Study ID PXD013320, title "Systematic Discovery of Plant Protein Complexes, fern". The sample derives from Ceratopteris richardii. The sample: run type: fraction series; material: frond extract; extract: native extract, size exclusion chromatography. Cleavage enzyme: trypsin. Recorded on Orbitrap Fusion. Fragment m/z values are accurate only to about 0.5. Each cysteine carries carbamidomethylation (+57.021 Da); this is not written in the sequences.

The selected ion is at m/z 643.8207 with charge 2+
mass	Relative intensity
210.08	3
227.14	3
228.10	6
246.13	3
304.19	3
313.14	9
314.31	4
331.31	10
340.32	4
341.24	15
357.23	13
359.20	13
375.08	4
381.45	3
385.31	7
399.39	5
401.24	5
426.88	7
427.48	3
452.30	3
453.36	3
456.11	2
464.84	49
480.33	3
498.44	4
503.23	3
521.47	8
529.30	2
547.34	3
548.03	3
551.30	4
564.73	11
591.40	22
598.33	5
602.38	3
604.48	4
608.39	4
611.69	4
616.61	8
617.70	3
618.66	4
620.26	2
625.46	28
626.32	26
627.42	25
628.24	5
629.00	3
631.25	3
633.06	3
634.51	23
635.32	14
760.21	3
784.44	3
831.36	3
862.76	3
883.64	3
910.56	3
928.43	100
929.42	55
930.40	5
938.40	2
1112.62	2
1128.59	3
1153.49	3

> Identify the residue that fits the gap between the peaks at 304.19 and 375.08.
The match is alanine (A): gap 70.89, residue mass 71.04.

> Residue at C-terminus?
Arginine, written R.

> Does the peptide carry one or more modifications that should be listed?
None to report.

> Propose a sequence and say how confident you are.
ASSLPAEQQAER, 99%

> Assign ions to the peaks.
* 228.10 = b3-H2O
* 246.13 = b3
* 304.19 = y2
* 331.31 = a4
* 341.24 = b4-H2O
* 357.23 = y3-H2O
* 359.20 = b4
* 375.08 = y3
* 464.84 = y8++
* 503.23 = y4
* 521.47 = y9++
* 564.73 = y10++
* 631.25 = y5
* 634.51 = prec-H2O++
* 760.21 = y6
* 784.44 = b8
* 831.36 = y7
* 910.56 = y8-H2O
* 928.43 = y8
* 929.42 = y8 iso1
* 1112.62 = b11
* 1128.59 = y10

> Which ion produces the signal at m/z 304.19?
The ion y2 accounts for m/z 304.19: the last 2 residues (ER), charge 1+.

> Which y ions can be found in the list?
y2, y3, y4, y5, y6, y7, y8, y9 and y10.

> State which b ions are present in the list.
b3, b4, b8 and b11.